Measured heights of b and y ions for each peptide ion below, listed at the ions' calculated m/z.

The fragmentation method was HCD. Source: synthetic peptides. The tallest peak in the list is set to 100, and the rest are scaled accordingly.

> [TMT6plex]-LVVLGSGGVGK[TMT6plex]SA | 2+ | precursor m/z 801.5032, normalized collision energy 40
343.254 [100] b1+
442.323 [92] b2+
534.345 [8] y3+
541.391 [51] b3+
591.366 [23] y4+
654.475 [15] b4+
690.435 [4] y5+
711.497 [7] b5+
713.463 [2] b11++
747.456 [5] y6+
798.529 [3] b6+
804.478 [9] y7+
855.550 [2] b7+
891.510 [6] y8+
912.572 [5] b8+
948.531 [18] y9+
1011.640 [2] b9+
1061.615 [11] y10+
1068.661 [1] b10+
1160.684 [7] y11+
1259.752 [4] y12+

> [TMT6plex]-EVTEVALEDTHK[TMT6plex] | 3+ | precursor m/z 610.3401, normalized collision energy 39
257.171 [49] y2++
307.695 [18] y3++
359.213 [15] b1+
365.208 [10] y4++
376.276 [76] y1+
429.730 [14] y5++
458.281 [16] b2+
486.272 [7] y6++
513.335 [51] y2+
521.790 [3] y7++
559.329 [15] b3+
614.382 [27] y3+
688.371 [100] b4+
727.372 [1] b11++
729.409 [23] y4+
787.440 [58] b5+
858.477 [84] b6+
971.536 [15] y6+
1042.573 [6] y7+
1100.604 [4] b8+
1215.631 [6] b9+

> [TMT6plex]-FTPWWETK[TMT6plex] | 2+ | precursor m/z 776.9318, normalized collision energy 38
376.276 [39] y1+
377.239 [100] b1+
477.323 [52] y2+
478.286 [78] b2+
538.292 [2] y6++
575.339 [2] b3+
588.816 [2] y7++
606.366 [31] y3+
761.418 [13] b4+
792.445 [33] y4+
947.498 [6] b5+
978.525 [9] y5+
1075.577 [42] y6+
1176.625 [10] y7+

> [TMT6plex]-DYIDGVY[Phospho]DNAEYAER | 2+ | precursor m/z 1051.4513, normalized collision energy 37
175.119 [59] y1+
304.162 [9] y2+
345.197 [100] b1+
375.199 [12] y3+
508.260 [70] b2+
538.262 [40] y4+
621.345 [30] b3+
667.305 [9] y5+
736.371 [98] b4+
738.342 [12] y6+
793.393 [29] b5+
852.385 [63] y7+
892.461 [28] b6+
967.412 [7] y8+
1135.491 [4] b7+
1210.441 [3] y9+
1250.518 [10] b8+
1309.510 [2] y10+
1364.561 [3] b9+
1366.531 [32] y11+
1481.558 [7] y12+
1594.642 [3] y13+
1757.705 [5] y14+

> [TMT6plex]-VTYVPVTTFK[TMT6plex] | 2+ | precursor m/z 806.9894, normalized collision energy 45
329.239 [75] b1+
376.276 [35] y1+
430.286 [100] b2+
523.344 [19] y2+
592.350 [4] y8++
593.350 [51] b3+
624.392 [11] y3+
692.418 [16] b4+
725.440 [11] y4+
824.508 [2] y5+
921.561 [10] y6+

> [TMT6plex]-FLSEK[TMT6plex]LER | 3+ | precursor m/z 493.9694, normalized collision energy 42
175.119 [100] y1+
304.162 [9] y2+
377.239 [43] b1+
387.755 [16] y4++
417.246 [9] y3+
452.277 [4] y5++
490.323 [29] b2+
495.793 [11] y6++
532.331 [59] b5++
552.335 [19] y7++
577.355 [18] b3+
588.873 [22] b6++
653.395 [32] b7++
706.397 [18] b4+
990.578 [9] y6+
1103.662 [5] y7+